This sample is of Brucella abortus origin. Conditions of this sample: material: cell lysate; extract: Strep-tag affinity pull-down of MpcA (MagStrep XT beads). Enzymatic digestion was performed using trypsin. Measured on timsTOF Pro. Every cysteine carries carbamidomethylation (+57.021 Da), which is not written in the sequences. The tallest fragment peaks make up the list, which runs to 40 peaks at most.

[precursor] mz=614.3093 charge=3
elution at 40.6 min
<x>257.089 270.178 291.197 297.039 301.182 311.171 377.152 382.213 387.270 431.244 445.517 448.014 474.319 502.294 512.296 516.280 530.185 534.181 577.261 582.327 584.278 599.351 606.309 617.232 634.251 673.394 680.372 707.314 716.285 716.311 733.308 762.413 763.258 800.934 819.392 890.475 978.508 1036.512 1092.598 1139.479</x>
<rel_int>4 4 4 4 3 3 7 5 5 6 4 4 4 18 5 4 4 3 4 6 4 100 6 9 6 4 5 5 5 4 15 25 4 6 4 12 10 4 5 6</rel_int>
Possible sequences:
1. SNGYETVLSQYPDLVR, probability 0.90
Mods: none | Precursor error: +3.1 ppm | Intensity explained: 56% | Cleavages seen: 5 of 15 | Protein: RbsB-2, ribose ABC transporter, periplasmic D-ribose-binding protein (rbsB-2, Q578Y0) | Position in protein: 168-183
Fragment annotation:
  599.351 y5
  762.413 y6
  502.294 y4
  733.308 b7-H2O
  890.475 y7
  582.327 y5-NH3
  634.251 b6-H2O
  387.270 y3
  534.181 b5-NH3